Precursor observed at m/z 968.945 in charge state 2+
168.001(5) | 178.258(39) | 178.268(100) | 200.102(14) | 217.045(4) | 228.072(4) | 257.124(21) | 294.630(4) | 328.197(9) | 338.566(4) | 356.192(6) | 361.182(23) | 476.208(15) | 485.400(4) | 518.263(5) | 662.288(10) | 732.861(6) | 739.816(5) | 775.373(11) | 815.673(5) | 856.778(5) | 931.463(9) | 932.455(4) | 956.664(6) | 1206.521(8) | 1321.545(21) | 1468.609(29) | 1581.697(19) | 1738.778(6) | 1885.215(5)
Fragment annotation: 1468.609 [y12], 361.182 [y3], 257.124 [b3], 1321.545 [y11], 1581.697 [y13], 476.208 [y4], 200.102 [b2], 775.373 [y6], 662.288 [y5], 931.463 [y8], 328.197 [a4], 1206.521 [y10], 356.192 [b4]
Call: AQGVLFDC(+57.02)DGVLWN(+0.98)GER
Assignment confidence: 99%
PTMs: carbamidomethylation on C8 and deamidation on N14 | Formula: C84H125N23O28S | Backbone bonds with an ion: 11 of 16 | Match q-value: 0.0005

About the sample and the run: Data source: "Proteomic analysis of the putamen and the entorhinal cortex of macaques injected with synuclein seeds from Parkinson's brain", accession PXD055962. Recorded for this sample: organism: Papio (baboon). The digesting enzyme was trypsin. Fragmentation: HCD; instrument: Orbitrap Fusion Lumos.